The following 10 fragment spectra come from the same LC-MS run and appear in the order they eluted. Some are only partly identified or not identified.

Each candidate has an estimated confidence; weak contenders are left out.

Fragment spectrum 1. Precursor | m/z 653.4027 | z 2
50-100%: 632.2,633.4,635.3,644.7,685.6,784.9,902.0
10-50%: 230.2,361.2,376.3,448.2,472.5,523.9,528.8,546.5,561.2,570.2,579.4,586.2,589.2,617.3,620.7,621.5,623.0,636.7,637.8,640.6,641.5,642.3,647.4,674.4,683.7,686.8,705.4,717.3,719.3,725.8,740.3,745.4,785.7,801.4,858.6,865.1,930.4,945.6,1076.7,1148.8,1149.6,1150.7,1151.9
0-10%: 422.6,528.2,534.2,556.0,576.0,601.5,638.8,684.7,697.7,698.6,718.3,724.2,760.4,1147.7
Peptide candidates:
  (tmt)-MSLAQK(ac)K(tmt)	99%
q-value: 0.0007
Assignments: [(361.2, "b1"), (376.3, "y1"), (448.2, "b2"), (546.5, "y2"), (561.2, "b3"), (632.2, "b4"), (644.7, "prec-H2O++"), (674.4, "y3"), (745.4, "y4"), (760.4, "b5"), (858.6, "y5"), (930.4, "b6"), (945.6, "y6")]

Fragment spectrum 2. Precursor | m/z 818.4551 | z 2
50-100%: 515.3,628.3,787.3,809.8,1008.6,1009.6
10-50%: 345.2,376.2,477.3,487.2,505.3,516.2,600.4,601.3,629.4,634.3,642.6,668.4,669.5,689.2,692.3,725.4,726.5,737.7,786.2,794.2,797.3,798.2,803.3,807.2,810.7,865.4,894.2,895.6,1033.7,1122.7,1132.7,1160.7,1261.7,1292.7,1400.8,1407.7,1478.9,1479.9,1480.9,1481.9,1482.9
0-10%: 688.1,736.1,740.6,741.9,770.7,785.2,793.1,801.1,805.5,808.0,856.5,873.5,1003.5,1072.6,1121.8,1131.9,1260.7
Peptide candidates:
  (tmt)-DK(ac)LPNYEEK(tmt)	99%
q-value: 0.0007
Assignments: [(345.2, "b1"), (376.2, "y1"), (487.2, "a2 or y2-H2O"), (505.3, "y2"), (515.3, "b2"), (600.4, "a3"), (628.3, "b3"), (629.4, "b3 isotope"), (634.3, "y3"), (725.4, "b4"), (726.5, "b4 isotope"), (797.3, "y4"), (798.2, "y4 isotope"), (809.8, "prec-H2O++"), (1008.6, "y6"), (1260.7, "b8")]

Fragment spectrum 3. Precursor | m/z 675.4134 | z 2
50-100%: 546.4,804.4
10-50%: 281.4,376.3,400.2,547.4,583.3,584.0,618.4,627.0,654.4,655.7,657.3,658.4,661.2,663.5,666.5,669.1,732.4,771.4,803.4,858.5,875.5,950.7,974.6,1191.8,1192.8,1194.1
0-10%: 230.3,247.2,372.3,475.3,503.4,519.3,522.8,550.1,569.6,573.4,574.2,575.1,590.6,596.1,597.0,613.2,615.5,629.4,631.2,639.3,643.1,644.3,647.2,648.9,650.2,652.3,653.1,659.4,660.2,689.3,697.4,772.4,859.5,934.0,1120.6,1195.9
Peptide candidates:
  (tmt)-K(ac)FAADAVK(tmt)	99%
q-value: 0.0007
Assignments: [(372.3, "a1"), (376.3, "y1"), (400.2, "b1"), (475.3, "y2"), (519.3, "a2"), (546.4, "y3"), (547.4, "b2"), (618.4, "b3"), (666.5, "prec-H2O++"), (689.3, "b4"), (732.4, "y5"), (803.4, "y6"), (804.4, "b5"), (858.5, "b6-NH3"), (859.5, "b6-NH3 isotope"), (875.5, "b6"), (950.7, "y7"), (974.6, "b7")]

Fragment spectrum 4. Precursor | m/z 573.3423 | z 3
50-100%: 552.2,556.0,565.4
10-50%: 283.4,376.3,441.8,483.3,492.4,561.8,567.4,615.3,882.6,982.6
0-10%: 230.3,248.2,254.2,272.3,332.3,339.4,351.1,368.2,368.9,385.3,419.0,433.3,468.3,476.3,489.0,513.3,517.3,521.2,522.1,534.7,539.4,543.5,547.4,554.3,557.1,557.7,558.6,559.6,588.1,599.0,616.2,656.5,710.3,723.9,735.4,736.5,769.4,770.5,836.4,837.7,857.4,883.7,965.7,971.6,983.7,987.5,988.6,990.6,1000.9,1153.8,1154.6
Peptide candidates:
  (tmt)-GTLNPGLTK(ac)PPVPR	99%
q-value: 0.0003
Assignments: [(254.2, "y2-H2O"), (272.3, "y2"), (283.4, "y5++"), (368.2, "y6++"), (385.3, "b6++"), (419.0, "y7++"), (441.8, "b7++"), (468.3, "y4"), (483.3, "b3-H2O or b8-H2O++"), (492.4, "b8++"), (543.5, "y10-H2O++"), (547.4, "y5-H2O"), (552.2, "y10++"), (565.4, "y5"), (567.4, "prec-H2O+++"), (615.3, "b4"), (616.2, "b4 isotope"), (723.9, "b12++"), (735.4, "y6"), (736.5, "y6 isotope"), (769.4, "b6"), (770.5, "b6 isotope"), (836.4, "y7"), (882.6, "b7"), (883.7, "b7 isotope"), (965.7, "b8-H2O"), (988.6, "y9-H2O"), (1153.8, "b9"), (1154.6, "b9 isotope")]

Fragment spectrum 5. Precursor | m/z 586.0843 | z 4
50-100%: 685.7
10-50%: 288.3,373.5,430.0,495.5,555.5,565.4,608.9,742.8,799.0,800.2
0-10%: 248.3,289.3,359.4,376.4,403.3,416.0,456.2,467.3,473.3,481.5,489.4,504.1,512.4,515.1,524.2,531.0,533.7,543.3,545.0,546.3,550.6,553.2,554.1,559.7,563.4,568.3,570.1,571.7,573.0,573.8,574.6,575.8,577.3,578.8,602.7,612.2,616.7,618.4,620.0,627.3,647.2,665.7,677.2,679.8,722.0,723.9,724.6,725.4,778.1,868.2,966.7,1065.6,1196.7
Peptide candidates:
  (tmt)-QHLHLMVQLLRPQDDIR	99%
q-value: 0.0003
Assignments: [(288.3, "y2"), (373.5, "b4++"), (403.3, "y3"), (430.0, "b5++"), (467.3, "a2"), (545.0, "b7++"), (563.4, "y9++"), (608.9, "b8++ or b13+++"), (627.3, "y10++"), (685.7, "b15+++"), (722.0, "b10++"), (725.4, "y6-H2O"), (742.8, "y12++"), (799.0, "y13++"), (800.2, "b11++")]

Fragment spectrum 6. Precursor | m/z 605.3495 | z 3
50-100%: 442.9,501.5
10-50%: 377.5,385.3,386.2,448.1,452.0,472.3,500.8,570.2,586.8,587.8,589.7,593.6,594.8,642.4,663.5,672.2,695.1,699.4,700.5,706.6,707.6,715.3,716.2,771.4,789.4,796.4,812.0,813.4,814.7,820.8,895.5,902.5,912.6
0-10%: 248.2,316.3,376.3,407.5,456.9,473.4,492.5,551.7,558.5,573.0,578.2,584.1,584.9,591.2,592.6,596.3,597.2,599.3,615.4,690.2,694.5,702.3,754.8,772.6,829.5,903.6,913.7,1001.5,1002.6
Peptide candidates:
  (tmt)-QSGLSSLVNGK(ac)SPIR	99%
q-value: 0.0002
Assignments: [(385.3, "y3"), (407.5, "y7++"), (442.9, "b7-H2O++"), (452.0, "b7++"), (456.9, "y8++"), (472.3, "y4"), (473.4, "y4 isotope"), (492.5, "b8-H2O++"), (501.5, "b8++"), (558.5, "b9++"), (586.8, "b10++"), (615.4, "b4"), (642.4, "y5"), (672.2, "b11++"), (699.4, "y6"), (700.5, "y6 isotope"), (702.3, "b5"), (715.3, "b12++"), (771.4, "b6-H2O"), (772.6, "b6-H2O isotope"), (789.4, "b6"), (796.4, "y7-NH3"), (813.4, "y7"), (895.5, "y8-NH3"), (902.5, "b7"), (903.6, "b7 isotope"), (912.6, "y8"), (913.7, "y8 isotope"), (1001.5, "b8")]

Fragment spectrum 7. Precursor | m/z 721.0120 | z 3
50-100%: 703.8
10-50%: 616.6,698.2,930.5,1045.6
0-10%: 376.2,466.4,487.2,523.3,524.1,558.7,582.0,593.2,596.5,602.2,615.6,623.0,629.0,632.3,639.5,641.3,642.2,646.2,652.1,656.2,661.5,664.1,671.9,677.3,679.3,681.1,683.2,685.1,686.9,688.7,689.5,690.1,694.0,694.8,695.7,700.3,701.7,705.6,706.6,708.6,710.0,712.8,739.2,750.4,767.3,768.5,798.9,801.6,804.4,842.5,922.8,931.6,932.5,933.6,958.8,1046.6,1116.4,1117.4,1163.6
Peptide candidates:
  (tmt)-TYFYQLWYDQDYAR	99%
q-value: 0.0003
Assignments: [(523.3, "b6++"), (558.7, "y8++"), (615.6, "y9++"), (616.6, "b7++"), (641.3, "b3"), (642.2, "b3 isotope"), (679.3, "y10++"), (698.2, "b8++"), (767.3, "y6"), (768.5, "y6 isotope"), (804.4, "b4"), (930.5, "y7"), (931.6, "y7 isotope"), (932.5, "b5"), (933.6, "b5 isotope"), (1045.6, "b6"), (1046.6, "b6 isotope"), (1116.4, "y8"), (1117.4, "y8 isotope")]

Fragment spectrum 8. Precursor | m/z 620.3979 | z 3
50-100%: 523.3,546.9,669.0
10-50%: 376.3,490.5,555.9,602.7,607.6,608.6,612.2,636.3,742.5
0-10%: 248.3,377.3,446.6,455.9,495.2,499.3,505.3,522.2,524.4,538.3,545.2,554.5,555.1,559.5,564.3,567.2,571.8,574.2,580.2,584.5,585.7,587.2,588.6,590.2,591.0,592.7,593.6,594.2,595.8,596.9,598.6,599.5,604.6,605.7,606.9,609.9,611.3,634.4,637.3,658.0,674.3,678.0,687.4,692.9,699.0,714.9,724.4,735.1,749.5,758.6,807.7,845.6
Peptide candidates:
  (tmt)-QPVVASVSLLIFK(tmt)	98%
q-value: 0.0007
Assignments: [(376.3, "y1"), (377.3, "y1 isotope"), (490.5, "b8-H2O++"), (505.3, "y2-H2O"), (523.3, "y2"), (524.4, "y2 isotope"), (546.9, "b9-H2O++"), (555.9, "b9++"), (612.2, "b10++"), (636.3, "y3 or b4-NH3"), (669.0, "b11++"), (724.4, "b5"), (742.5, "b12++"), (749.5, "y4"), (845.6, "y5-NH3")]

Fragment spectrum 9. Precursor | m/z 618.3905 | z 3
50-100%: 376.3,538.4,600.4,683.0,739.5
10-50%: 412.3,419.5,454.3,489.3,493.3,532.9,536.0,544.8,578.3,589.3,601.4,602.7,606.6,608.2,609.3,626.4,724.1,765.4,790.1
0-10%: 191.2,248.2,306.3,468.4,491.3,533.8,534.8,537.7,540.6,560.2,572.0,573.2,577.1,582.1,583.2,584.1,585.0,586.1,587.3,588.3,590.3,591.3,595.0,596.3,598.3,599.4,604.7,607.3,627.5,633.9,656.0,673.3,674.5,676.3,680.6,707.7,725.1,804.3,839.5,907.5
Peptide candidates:
  (tmt)-TAPLLLSYYLIK(tmt)	90%
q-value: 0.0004
Assignments: [(376.3, "y1"), (454.3, "b7-H2O++"), (489.3, "y2"), (536.0, "b8-H2O++"), (544.8, "b8++"), (602.7, "y3"), (626.4, "b9++"), (683.0, "b10++"), (739.5, "b11++"), (765.4, "y4")]

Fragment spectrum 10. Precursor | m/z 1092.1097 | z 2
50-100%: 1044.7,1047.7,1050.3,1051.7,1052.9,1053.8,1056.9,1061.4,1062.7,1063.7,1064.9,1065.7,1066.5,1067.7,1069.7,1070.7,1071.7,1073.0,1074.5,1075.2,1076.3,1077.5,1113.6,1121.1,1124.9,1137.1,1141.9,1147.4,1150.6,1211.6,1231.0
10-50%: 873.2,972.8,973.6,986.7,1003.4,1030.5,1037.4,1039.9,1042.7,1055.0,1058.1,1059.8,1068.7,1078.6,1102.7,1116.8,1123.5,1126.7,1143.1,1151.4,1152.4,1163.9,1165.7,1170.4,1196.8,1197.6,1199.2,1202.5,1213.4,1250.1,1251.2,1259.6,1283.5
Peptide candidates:
  (tmt)-SEAANGNLDFVLSFLK(tmt)	60%
Assignments: -

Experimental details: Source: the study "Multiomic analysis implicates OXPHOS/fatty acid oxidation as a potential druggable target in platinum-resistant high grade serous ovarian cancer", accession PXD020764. Source species: Homo sapiens. Recorded for this sample: material: cells; health: high grade serous ovarian cancer; extract: acetyl-lysine peptide enrichment (acetylome); multiplexed conditions: cell line pairs (platinum-sensitive and resistant), carboplatin 8 h, 24 h or vehicle, plus bridge channel. For digestion, trypsin was used. Recorded with CID fragmentation (instrument: Orbitrap Fusion). Fragment tolerance: 0.5 m/z.